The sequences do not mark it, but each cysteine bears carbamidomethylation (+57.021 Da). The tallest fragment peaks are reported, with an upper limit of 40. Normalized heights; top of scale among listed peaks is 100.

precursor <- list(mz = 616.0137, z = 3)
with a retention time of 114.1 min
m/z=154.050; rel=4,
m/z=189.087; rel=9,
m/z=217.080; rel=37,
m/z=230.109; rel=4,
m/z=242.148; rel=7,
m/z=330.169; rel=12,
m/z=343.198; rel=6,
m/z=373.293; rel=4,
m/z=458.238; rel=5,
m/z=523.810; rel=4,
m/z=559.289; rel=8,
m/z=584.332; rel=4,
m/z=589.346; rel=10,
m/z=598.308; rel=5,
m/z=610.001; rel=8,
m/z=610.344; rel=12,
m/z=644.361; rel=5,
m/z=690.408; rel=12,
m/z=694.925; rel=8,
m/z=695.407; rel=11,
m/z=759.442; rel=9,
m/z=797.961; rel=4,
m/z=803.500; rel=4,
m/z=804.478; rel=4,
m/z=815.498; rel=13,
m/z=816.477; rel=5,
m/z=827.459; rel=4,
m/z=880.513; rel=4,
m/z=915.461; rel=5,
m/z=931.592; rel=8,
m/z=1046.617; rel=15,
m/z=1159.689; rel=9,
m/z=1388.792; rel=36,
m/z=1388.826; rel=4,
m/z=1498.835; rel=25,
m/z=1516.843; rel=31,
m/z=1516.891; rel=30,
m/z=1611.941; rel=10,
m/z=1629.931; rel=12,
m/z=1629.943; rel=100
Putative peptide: SEIQTQIDKLTTDIIK
Estimated confidence: 99%
Other possibilities: none found
Modified residues: none | Molecular formula: C80H140N20O29 | Calculated monoisotopic mass: 1845.0095 Da | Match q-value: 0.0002 | Species: Fasciola hepatica
What each peak is:
ion	m/z
a2+	189.09
b2+	217.08
b3+	330.17
int(IQT)	343.20
y9++	523.81
y5+	589.35
parent-H2O+++	610.00
parent-NH3+++	610.34
y6+	690.41
y7+	803.50
y8+	931.59
y9+	1046.62
y10+	1159.69
y12+	1388.79
y13-H2O+	1498.84
y13+	1516.84
y14-H2O+	1611.94
y14+	1629.94

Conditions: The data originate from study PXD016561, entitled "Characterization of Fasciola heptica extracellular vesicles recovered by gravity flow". Sample source (organism): Fasciola hepatica. The study characterises the protein cargo of extracellular vesicles released in vitro by adult Fasciola hepatica and isolated by a gravity flow dialysis method, comparing it with vesicles from differential centrifugation, and tests their immunomodulatory effects on murine dendritic cells. The deposited data are a shotgun proteomics identification of the gravity-flow vesicles. Protein cleavage by trypsin.